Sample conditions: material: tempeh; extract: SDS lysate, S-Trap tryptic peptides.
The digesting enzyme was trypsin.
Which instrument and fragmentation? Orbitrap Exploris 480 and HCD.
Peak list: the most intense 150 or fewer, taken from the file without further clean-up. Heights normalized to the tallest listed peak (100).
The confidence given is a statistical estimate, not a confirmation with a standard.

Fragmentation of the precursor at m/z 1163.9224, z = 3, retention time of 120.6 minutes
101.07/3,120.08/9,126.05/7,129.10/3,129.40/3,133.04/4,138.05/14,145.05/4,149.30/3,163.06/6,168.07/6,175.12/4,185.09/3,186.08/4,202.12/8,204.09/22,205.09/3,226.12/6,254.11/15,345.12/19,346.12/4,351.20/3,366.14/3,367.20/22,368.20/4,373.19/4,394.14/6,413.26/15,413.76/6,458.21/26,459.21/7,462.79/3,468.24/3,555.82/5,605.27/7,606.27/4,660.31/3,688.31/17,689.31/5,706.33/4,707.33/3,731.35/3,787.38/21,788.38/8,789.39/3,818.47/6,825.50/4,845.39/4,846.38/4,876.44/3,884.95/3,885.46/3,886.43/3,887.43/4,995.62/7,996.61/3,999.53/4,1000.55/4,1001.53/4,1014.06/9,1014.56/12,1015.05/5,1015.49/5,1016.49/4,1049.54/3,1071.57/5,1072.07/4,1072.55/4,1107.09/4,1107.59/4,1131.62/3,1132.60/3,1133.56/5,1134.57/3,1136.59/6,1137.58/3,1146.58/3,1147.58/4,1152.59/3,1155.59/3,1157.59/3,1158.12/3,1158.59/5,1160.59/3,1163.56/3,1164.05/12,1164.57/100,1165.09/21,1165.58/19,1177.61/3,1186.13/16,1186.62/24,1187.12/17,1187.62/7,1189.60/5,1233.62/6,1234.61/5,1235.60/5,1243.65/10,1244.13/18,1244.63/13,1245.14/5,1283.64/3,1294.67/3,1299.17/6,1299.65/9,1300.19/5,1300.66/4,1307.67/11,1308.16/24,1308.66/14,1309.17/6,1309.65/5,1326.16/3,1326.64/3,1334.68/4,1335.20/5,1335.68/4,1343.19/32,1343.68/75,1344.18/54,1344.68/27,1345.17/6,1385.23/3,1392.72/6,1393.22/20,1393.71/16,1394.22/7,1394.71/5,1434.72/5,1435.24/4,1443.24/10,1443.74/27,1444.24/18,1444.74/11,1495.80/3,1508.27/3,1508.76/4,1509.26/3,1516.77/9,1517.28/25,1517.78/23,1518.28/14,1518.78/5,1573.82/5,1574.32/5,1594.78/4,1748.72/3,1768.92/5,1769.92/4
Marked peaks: 101.07 -> Imm-Q; 120.08 -> Imm-F; 133.04 -> Imm-C(cam); 175.12 -> y_1; 185.09 -> b_2; 345.12 -> b_3; 346.12 -> b_3 isotope; 413.26 -> y_7^2; 413.76 -> y_7^2 isotope; 458.21 -> b_4; 459.21 -> b_4 isotope; 462.79 -> y_8^2; 555.82 -> y_10^2; 605.27 -> b_5; 606.27 -> b_5 isotope; 688.31 -> b_6-H2O; 689.31 -> b_6-H2O isotope; 706.33 -> b_6; 707.33 -> b_6 isotope; 787.38 -> b_7-H2O; 788.38 -> b_7-H2O isotope; 789.39 -> b_7-H2O 2nd isotope; 825.50 -> y_7; 876.44 -> b_8; 995.62 -> y_9; 1014.06 -> y_18^2; 1014.56 -> y_18^2 isotope; 1015.05 -> y_18^2 2nd isotope; 1071.57 -> y_19^2; 1072.07 -> y_19^2 isotope; 1107.09 -> y_20^2; 1107.59 -> y_20^2 isotope; 1177.61 -> y_22-NH3^2; 1186.13 -> y_22^2; 1186.62 -> y_22^2 isotope; 1187.12 -> y_22^2 2nd isotope; 1187.62 -> y_22^2 3rd isotope; 1234.61 -> y_23-H2O^2; 1243.65 -> y_23^2; 1299.17 -> y_24-NH3^2; 1307.67 -> y_24^2; 1308.16 -> y_24^2 isotope; 1308.66 -> y_24^2 2nd isotope; 1309.17 -> y_24^2 3rd isotope; 1334.68 -> y_25-NH3^2; 1343.19 -> y_25^2; 1343.68 -> y_25^2 isotope; 1344.18 -> y_25^2 2nd isotope; 1344.68 -> y_25^2 3rd isotope; 1392.72 -> y_26^2; 1393.22 -> y_26^2 isotope; 1393.71 -> y_26^2 2nd isotope; 1394.22 -> y_26^2 3rd isotope; 1434.72 -> y_27-NH3^2; 1443.24 -> y_27^2; 1443.74 -> y_27^2 isotope; 1444.24 -> y_27^2 2nd isotope; 1444.74 -> y_27^2 3rd isotope; 1508.27 -> y_28-NH3^2; 1508.76 -> y_28-NH3^2 isotope; 1509.26 -> y_28-NH3^2 2nd isotope; 1516.77 -> y_28^2; 1517.28 -> y_28^2 isotope; 1517.78 -> y_28^2 2nd isotope; 1518.28 -> y_28^2 3rd isotope
Match: (ac)-AAC(cam)IFTVAQDGTADFQTVQEAIDAVPLGNIRR [high, 99%]
Formula: C151H241N43O50S
Precursor mass error: +2.7 ppm
Matched intensity: 58%
Cleavages seen: 17 of 31